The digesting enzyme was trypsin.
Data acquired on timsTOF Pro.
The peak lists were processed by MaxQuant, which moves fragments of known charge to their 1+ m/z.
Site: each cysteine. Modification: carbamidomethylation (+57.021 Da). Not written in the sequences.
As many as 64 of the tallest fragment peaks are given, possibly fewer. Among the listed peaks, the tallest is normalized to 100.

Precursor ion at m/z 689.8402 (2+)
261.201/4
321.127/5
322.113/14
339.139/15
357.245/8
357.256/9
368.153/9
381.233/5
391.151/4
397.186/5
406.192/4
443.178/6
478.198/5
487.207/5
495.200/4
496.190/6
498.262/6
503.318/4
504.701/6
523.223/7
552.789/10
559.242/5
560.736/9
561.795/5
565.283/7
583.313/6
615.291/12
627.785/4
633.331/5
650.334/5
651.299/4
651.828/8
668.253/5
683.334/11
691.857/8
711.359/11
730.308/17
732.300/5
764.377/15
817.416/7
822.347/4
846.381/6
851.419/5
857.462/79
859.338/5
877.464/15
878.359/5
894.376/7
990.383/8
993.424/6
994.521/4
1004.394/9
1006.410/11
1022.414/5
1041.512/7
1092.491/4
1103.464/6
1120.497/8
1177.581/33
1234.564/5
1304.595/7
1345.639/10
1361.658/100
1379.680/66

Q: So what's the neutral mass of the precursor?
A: The calculation (m/z − 1.00728) × 2 returns 1377.666 Da.

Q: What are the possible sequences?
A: SNHYIDYEPLK (confidence 0.90)

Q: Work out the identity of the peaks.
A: 357.25 is y3; 764.38 is y6; 877.46 is y7; 1177.58 is y9; 339.14 is b3; 615.29 is b5; 730.31 is b6; 1022.41 is b8; 321.13 is b3-H2O; 322.11 is b3-NH3; 1004.39 is b8-H2O